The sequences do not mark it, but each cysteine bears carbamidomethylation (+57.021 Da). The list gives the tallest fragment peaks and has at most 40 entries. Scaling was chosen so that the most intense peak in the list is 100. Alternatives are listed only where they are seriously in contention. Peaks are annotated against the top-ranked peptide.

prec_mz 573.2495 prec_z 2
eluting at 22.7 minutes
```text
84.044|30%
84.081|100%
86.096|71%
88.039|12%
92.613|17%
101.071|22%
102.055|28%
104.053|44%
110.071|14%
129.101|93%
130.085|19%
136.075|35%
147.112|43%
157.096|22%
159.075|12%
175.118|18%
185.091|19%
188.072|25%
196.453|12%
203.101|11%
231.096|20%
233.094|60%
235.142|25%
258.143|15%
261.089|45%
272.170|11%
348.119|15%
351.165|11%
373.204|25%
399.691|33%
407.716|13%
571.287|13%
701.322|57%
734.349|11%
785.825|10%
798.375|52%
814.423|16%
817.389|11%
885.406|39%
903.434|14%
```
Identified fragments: 147.112 (y1 +K), 373.204 (y3 +PE), 701.322 (y6 +PAC), 351.165 (y6^2), 798.375 (y7 +P), 399.691 (y7^2), 885.406 (y8 +S), 261.089 (b2 +ME), 348.119 (b3 +S), 129.101 (y1-H2O), 130.085 (y1-NH3), 258.143 (y2-H2O), 233.094 (a2), 157.096 (internal SP-CO), 185.091 (internal SP), 84.044 (immonium E-H2O), 84.081 (immonium K-NH3), 102.055 (immonium E), 104.053 (immonium M)
Possible identities:
#1 MESPPACPEK, near certain, 99%
Modified residues: only the fixed ones
Share of listed intensity explained: 66%
Cleavages seen: 5 of 9
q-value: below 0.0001
Taxon: Sparus aurata
Observed mass: 1144.484 Da

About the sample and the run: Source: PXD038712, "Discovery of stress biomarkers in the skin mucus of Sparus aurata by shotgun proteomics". The sample analysed here came from Sparus aurata. Protein cleavage by trypsin. Note that the instrument was Q Exactive.